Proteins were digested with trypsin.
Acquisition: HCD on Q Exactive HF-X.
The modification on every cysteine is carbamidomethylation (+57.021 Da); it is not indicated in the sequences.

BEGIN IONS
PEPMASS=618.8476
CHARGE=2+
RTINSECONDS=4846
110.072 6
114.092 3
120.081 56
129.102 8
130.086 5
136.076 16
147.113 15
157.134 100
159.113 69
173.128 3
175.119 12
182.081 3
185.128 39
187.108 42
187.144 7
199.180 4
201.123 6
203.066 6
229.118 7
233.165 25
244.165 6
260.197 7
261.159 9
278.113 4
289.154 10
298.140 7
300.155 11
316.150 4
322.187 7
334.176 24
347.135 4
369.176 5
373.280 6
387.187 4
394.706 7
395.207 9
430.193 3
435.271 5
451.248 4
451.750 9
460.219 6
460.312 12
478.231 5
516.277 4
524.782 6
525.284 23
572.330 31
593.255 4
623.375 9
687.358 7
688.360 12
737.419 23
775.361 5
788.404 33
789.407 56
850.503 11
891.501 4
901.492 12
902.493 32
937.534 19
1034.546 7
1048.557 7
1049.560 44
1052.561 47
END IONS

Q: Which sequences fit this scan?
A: ALDSLNYSLIK
Match probability: 99%
Lower-ranked matches: none found

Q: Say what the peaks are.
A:
a2	157.134
y9	1052.561
b2	185.128
y6	737.419
y8	937.534
immonium Y	136.076
y1	147.113
y4	460.312
y7	850.503
b3	300.155
y5	623.375
y1-H2O	129.102
internal-LDS-H2O	298.140
y9-H2O	1034.546
y2	260.197
y3	373.280
y1-NH3	130.086
b4-H2O	369.176
internal-SLNY	478.231
b4	387.187
internal-LDS	316.150
internal-DSLN	430.193

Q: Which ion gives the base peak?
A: m/z 157.134 is due to a2, that is, the first 2 residues (AL), charge 1+, minus CO.

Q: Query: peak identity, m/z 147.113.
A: The peak at m/z 147.113 comes from y1, that is, the last residue (K), charge 1+.